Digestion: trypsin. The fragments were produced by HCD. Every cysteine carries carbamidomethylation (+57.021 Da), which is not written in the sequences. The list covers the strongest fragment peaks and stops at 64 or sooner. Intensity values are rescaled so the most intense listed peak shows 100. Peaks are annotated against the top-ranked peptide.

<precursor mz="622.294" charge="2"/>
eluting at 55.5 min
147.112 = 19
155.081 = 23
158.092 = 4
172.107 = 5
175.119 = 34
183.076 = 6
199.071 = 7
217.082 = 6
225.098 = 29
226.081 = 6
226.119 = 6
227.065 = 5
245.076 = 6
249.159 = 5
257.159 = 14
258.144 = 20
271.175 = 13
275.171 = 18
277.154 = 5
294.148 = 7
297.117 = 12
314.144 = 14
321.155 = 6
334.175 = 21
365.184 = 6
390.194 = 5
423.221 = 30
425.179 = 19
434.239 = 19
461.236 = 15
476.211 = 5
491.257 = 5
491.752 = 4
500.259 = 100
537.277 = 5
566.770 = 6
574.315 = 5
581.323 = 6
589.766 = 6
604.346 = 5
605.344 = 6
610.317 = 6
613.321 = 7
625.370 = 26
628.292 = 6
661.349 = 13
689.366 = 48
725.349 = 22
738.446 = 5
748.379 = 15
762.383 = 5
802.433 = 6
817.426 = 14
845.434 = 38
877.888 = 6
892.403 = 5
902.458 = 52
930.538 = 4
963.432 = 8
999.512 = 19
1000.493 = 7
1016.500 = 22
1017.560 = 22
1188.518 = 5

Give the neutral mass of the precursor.
1242.573 Da; that is (m/z − 1.00728) times 2.

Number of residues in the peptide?
It contains 12 residues.

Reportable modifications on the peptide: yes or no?
No modifications to list.

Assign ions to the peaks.
147.11	y1 +K
275.17	y2 +Q
390.19	y3 +D
461.24	y4 +A
574.32	y5 +L
661.35	y6 +S
748.38	y7 +S
845.43	y8 +P
423.22	y8++
902.46	y9 +G
999.51	y10 +P
500.26	y10++
245.08	b2 +ED
257.16	y2-H2O
258.14	y2-NH3
491.26	y10-H2O++
491.75	y10-NH3++
227.07	b2-H2O
217.08	a2
155.08	internal PG

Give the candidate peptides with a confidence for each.
EDPGPSSLADQK
Estimated confidence: 0.99